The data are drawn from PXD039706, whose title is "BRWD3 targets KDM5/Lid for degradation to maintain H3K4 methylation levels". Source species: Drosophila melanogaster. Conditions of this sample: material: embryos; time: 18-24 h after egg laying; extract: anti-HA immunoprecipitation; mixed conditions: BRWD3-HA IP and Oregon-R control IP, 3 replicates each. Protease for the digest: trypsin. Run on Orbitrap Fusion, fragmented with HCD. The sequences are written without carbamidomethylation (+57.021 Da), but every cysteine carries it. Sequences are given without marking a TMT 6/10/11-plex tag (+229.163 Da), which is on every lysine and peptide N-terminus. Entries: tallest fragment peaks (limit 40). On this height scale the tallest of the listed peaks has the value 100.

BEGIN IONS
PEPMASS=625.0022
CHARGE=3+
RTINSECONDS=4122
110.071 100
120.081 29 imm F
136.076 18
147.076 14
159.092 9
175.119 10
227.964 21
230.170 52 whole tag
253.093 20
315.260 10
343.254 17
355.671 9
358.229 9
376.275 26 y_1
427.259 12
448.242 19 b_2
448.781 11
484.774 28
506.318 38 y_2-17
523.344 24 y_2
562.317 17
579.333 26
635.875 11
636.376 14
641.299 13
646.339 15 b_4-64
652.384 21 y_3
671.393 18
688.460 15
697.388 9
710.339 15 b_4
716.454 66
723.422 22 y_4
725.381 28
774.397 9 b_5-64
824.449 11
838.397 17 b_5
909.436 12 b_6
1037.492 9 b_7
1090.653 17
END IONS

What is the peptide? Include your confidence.
AM[Oxidation]FDQAQIAEFK (near certain)

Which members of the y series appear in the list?
y1, y2, y3 and y4.

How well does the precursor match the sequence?
The computed m/z is 625.0025; the error is therefore -0.5 ppm.

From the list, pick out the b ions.
b2, b4, b5, b6 and b7.

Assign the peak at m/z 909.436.
The ion observed at m/z 909.436 is b_6. It represents the first 6 residues (AMFDQA), charge 1+.